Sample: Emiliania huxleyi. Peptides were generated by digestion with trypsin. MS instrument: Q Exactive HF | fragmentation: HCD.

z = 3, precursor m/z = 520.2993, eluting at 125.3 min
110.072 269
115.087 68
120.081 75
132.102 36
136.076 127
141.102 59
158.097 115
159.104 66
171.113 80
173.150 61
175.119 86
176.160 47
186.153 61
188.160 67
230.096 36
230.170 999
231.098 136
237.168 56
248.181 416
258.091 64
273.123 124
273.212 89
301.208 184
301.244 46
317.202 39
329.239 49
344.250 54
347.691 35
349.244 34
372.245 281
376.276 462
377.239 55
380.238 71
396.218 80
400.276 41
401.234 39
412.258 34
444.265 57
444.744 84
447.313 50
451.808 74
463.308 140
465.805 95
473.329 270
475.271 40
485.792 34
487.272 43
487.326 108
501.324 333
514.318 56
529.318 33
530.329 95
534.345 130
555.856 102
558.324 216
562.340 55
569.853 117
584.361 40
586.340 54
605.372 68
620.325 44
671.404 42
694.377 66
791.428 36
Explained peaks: y1+ +K[+229.1629] 376.276, y2+ +S 463.308, y3+ +A 534.345, y4+ +C[+57.0215] 694.377, y4++ 347.691, y5+ +P 791.428, y5++ 396.218, y6++ +P 444.744, b1+ +[+229.1629]-A 301.208, b2+ +A 372.245, b3+ +W 558.324, b4+ +I 671.404, a1+ 273.212, a2+ 344.250, a3+ 530.329, tag ion 230.170
Possible identities:
* [+229.1629]-AAWIPPC[+57.0215]ASK[+229.1629] (confidence 0.99)
PTMs: a TMT 6/10/11-plex tag on the N-terminus, carbamidomethylation on C7 and a TMT 6/10/11-plex tag on K10
Molecular formula: C66[13C]8H117N15[15N]2O17S
Calculated monoisotopic mass: 1557.8743 Da
Error: +1.1 ppm
Matched intensity: 42%
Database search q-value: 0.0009
From protein: Major facilitator superfamily (MFS) profile domain-containing protein (EMIHUDRAFT_440685, R1FAZ1)
Location: 486-495
Precursor neutral mass: 1557.876 Da